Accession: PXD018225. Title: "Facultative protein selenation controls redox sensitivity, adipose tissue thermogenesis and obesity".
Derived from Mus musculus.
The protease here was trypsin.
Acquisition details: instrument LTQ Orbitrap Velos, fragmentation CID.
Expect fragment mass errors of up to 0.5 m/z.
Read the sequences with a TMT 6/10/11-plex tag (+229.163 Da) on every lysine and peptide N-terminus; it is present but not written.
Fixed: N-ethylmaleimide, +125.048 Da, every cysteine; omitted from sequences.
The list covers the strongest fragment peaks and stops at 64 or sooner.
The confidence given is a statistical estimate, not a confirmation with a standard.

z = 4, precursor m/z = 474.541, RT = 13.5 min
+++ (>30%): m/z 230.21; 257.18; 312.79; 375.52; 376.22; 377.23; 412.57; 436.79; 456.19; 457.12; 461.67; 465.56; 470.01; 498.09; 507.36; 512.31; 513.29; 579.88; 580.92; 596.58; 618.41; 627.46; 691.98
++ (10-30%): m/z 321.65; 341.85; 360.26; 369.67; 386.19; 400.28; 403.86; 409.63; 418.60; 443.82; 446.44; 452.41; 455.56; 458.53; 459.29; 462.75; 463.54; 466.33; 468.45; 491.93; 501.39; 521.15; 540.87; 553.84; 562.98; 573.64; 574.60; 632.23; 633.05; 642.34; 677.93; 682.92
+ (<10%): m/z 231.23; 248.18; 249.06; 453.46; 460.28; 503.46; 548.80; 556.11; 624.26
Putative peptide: KVLSHTEEHK, 99%
Modifications: only the fixed ones | Elemental formula: C76[13C]12H146N19[15N]3O23 | Calculated mass: 1894.1245 Da | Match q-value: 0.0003 | Protein's organism: Mus musculus
Fragment ions: b8++ = 691.98, y2 = 513.29, b7++ = 627.46, y1 = 376.22, b5++ = 512.31, parent-H2O++++ = 470.01, y5++ = 436.79, y3 = 642.34, b6++ = 562.98, b4++ = 443.82, y7++ = 548.80